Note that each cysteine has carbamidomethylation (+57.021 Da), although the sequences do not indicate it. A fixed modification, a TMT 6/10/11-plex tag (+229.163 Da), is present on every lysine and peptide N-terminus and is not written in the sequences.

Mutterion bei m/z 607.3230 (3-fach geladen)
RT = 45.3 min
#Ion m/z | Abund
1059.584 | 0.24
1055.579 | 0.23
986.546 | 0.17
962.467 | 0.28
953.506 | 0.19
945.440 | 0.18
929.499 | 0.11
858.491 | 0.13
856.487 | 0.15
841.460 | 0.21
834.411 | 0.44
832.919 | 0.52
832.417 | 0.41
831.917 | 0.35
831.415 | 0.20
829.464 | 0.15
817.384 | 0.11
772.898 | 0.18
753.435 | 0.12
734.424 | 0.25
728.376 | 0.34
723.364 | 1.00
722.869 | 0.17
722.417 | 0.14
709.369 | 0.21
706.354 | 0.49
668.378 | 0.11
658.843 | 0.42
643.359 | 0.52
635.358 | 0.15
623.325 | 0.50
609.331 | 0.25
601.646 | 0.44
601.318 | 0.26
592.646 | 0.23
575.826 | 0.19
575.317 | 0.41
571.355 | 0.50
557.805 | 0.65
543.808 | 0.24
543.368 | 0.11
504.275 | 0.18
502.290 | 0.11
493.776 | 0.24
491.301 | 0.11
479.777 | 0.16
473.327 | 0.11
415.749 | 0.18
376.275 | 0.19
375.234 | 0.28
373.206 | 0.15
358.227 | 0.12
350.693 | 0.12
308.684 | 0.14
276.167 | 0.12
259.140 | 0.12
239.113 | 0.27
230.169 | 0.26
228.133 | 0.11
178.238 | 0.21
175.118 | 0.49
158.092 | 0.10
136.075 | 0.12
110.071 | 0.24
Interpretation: ERETLQQMAEVTR (confident, 98%)
Modifications: only the fixed ones; Molecular formula: C72[13C]4H131N22[15N]O26S; Calculated mass: 1818.9461 Da; Share of listed intensity explained: 52%; Organism: Felis catus; Stretches of unproven order: E1-T4
Explained peaks: y1 = 175.118, y2 = 276.167, y3 = 375.234, y4 = 504.275, y5 = 575.317, y6 = 706.354, y7 = 834.411, y8 = 962.467, b4²⁺ = 373.206, b5 = 858.491, b6 = 986.546, b6²⁺ = 493.776, b7²⁺ = 557.805, b8²⁺ = 623.325, b9²⁺ = 658.843, b10²⁺ = 723.364, b11²⁺ = 772.898, y1-NH3 = 158.092, y2-NH3 = 259.140, y7-NH3 = 817.384, y8-NH3 = 945.440, y12-NH3²⁺ = 722.869, b4-NH3 = 728.376, b5-NH3 = 841.460, prec-H2O³⁺ = 601.318, prec-NH3³⁺ = 601.646, intact tag = 230.169

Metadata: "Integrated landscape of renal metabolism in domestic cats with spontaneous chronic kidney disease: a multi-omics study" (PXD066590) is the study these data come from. Sample source (organism): Felis catus. Experimental condition: material: kidney cortex. Protein cleavage by trypsin. The mass spectrometer used for acquisition was Orbitrap Fusion Lumos.